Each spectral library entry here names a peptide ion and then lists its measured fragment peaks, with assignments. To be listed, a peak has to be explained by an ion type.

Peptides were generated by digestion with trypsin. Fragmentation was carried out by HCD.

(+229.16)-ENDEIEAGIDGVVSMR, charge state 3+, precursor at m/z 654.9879
> 158.091;0.057 "y1-NH3"
> 175.118;0.202 "y1"
> 215.138;0.049 "int EI-CO"
> 227.065;0.105 "int DE-H2O"
> 230.169;0.216 "tag ion"
> 243.133;0.073 "int EI"
> 245.075;0.158 "int DE"
> 272.122;0.059 "int DGV"
> 359.211;0.062 "b1"
> 376.163;0.047 "y3-NH3"
> 393.189;0.083 "y3"
> 473.253;0.056 "b2"
> 492.257;0.157 "y4"
> 588.278;0.430 "b3"
> 591.323;0.053 "y5"
> 648.345;0.535 "y6"
> 689.325;0.155 "a4"
> 717.320;1.000 "b4"
> 763.370;0.407 "y7"
> 802.409;0.092 "a5"
> 830.402;0.384 "b5"
> 876.452;0.083 "y8"
> 931.448;0.053 "a6"
> 933.474;0.251 "y9"
> 959.443;0.236 "b6"
> 1004.512;0.139 "y10"
> 1030.480;0.078 "b7"
> 1087.502;0.216 "b8"
> 1133.555;0.072 "y11"
Posterior probability: 99%

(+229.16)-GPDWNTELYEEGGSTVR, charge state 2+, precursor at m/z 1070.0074
> 136.075;0.271 "Y immonium"
> 158.091;0.160 "y1-NH3"
> 175.118;0.953 "y1"
> 230.169;0.984 "tag ion"
> 259.195;0.121 "a1"
> 287.190;0.270 "b1"
> 375.232;0.090 "y3"
> 499.268;1.000 "b3"
> 576.306;0.330 "y6"
> 705.348;0.202 "y7"
> 799.388;0.144 "b5"
> 900.435;0.089 "b6"
> 997.451;0.146 "y9"
> 1029.474;0.220 "b7"
> 1061.500;0.116 "parent-NH3 2+"
> 1110.534;0.193 "y10"
> 1142.559;0.182 "b8"
> 1640.742;0.298 "y14"
Posterior probability: 99%

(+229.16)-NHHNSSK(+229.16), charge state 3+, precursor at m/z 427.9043
> 110.070;1.000 "H immonium"
> 230.169;0.151 "tag ion"
> 241.139;0.011 "b2 2+"
> 252.108;0.047 "int HN"
> 309.667;0.040 "b3 2+"
> 316.216;0.041 "a1"
> 344.211;0.307 "b1"
> 358.174;0.013 "b4-NH3 2+"
> 366.688;0.036 "b4 2+"
> 376.273;0.085 "y1"
> 392.215;0.010 "y5-H2O 2+"
> 392.708;0.020 "y5-NH3 2+"
> 401.221;0.022 "y5 2+"
> 422.229;0.025 "parent-NH3 3+"
> 453.274;0.288 "a2"
> 463.305;0.111 "y2"
> 464.242;0.054 "b2-NH3"
> 481.269;0.440 "b2"
> 532.325;0.021 "y3-H2O"
> 550.336;0.210 "y3"
> 590.331;0.016 "a3"
> 618.325;0.027 "b3"
> 646.366;0.016 "y4-H2O"
> 647.352;0.073 "y4-NH3"
> 664.378;0.202 "y4"
> 801.437;0.017 "y5"
Posterior probability: 99%

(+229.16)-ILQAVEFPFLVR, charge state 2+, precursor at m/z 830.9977
> 120.080;0.272 "F immonium"
> 158.091;0.057 "y1-NH3"
> 175.118;0.481 "y1"
> 217.132;0.120 "int FP-CO"
> 230.169;1.000 "tag ion"
> 242.148;0.057 "int LQ"
> 245.127;0.194 "int FP"
> 257.159;0.066 "y2-NH3"
> 274.186;0.070 "y2"
> 300.154;0.036 "int AVE"
> 313.185;0.053 "int LQA"
> 315.257;0.394 "a1"
> 343.252;0.487 "b1"
> 358.210;0.156 "int PFL"
> 370.243;0.050 "y3-NH3"
> 428.342;0.042 "a2"
> 456.336;0.273 "b2"
> 457.278;0.044 "int PFLV"
> 556.399;0.064 "a3"
> 584.393;0.318 "b3"
> 614.362;0.121 "y5-NH3"
> 627.435;0.047 "a4"
> 631.388;0.169 "y5"
> 655.429;0.357 "b4"
> 726.501;0.038 "a5"
> 754.496;0.245 "b5"
> 761.429;0.056 "y6-NH3"
> 778.455;0.387 "y6"
> 855.544;0.058 "a6"
> 883.538;0.564 "b6"
> 907.497;0.125 "y7"
> 1002.612;0.052 "a7"
> 1006.564;0.157 "y8"
> 1030.608;0.300 "b7"
> 1077.601;0.278 "y9"
> 1187.650;0.035 "y10-H2O"
> 1188.633;0.083 "y10-NH3"
> 1205.659;0.293 "y10"
> 1274.725;0.042 "b9"
> 1318.742;0.543 "y11"
Posterior probability: 99%

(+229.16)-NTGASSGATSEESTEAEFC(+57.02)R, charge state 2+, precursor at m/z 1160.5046
> 112.086;0.086 "R-NH3 immonium"
> 120.080;0.088 "F immonium"
> 158.091;0.138 "y1-NH3"
> 175.118;0.507 "y1"
> 230.169;1.000 "tag ion"
> 308.104;0.090 "int FC(+57.02)"
> 316.216;0.228 "a1"
> 318.120;0.198 "y2-NH3"
> 335.148;0.118 "y2"
> 344.211;0.611 "b1"
> 417.263;0.209 "a2"
> 445.257;0.272 "b2"
> 465.188;0.166 "y3-NH3"
> 482.215;0.377 "y3"
> 502.279;0.318 "b3"
> 545.320;0.293 "a4"
> 573.315;0.387 "b4"
> 611.256;0.113 "y4"
> 632.353;0.075 "a5"
> 660.346;0.313 "b5"
> 682.293;0.560 "y5"
> 719.383;0.109 "a6"
> 747.374;0.185 "b6"
> 804.400;0.286 "b7"
> 811.335;0.091 "y6"
> 847.439;0.167 "a8"
> 875.435;0.307 "b8"
> 912.381;0.102 "y7"
> 976.481;0.261 "b9"
> 999.411;0.343 "y8"
> 1063.513;0.123 "b10"
> 1128.452;0.331 "y9"
> 1151.500;0.501 "parent-H2O 2+"
> 1192.560;0.165 "b11"
> 1257.503;0.117 "y10"
> 1321.595;0.156 "b12"
> 1344.526;0.207 "y11"
> 1445.575;0.203 "y12"
> 1509.680;0.088 "b14"
> 1516.615;0.145 "y13"
> 1573.636;0.250 "y14"
> 1638.727;0.120 "b15"
> 1660.666;0.189 "y15"
> 1747.697;0.216 "y16"
> 1818.730;0.105 "y17"
> 1838.792;0.094 "b17"
> 1875.742;0.191 "y18"
> 1976.797;0.162 "y19"
Posterior probability: 99%